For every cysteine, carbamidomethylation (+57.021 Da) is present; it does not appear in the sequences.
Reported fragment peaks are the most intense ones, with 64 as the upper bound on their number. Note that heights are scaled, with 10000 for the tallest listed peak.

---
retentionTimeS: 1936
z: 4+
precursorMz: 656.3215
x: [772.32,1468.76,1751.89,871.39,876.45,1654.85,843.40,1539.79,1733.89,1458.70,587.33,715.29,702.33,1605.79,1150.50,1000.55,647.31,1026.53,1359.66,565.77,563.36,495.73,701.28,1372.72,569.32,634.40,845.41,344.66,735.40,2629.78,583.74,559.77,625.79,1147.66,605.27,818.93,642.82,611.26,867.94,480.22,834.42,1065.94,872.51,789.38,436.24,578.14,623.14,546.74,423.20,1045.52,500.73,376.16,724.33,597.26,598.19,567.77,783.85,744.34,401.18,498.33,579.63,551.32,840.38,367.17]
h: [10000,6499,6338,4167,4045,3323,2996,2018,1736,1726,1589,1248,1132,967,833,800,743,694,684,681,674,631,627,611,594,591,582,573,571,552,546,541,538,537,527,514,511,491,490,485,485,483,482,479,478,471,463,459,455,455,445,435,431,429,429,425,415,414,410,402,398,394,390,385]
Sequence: GDREDAAGVPDAPSHFQHTAGLVFK
Certainty: 90%
Formula: C115H172N34O37
Mass error: -2.0 ppm
Explained intensity: 63%
Cleavages seen: 10 of 24
Source protein: Cell envelope biogenesis protein OmpA (BKM63_04650, A0A1J7CPQ2)
Taxon: Flavobacterium johnsoniae
Observed mass: 2621.257 Da
Residues the ladder does not order: G1-A7, P13-F16, H18-T19, G21-K25
Peak labels: 772.32 -> b8 | 1468.76 -> y13 | 1751.89 -> y16 | 871.39 -> b9 | 876.45 -> y16++ | 1654.85 -> y15 | 843.40 -> a9 | 1539.79 -> y14 | 1733.89 -> y16-H2O | 715.29 -> b7 | 1000.55 -> y9 | 563.36 -> y5 | 634.40 -> y6 | 818.93 -> y15-H2O++ | 867.94 -> y16-NH3++ | 872.51 -> y8 | 401.18 -> internal DRE | 367.17 -> internal QHT

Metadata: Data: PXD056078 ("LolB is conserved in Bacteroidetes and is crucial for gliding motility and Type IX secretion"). This sample is of Flavobacterium johnsoniae origin. Peptides were produced with trypsin as the protease. What were the spectra measured on? timsTOF Pro.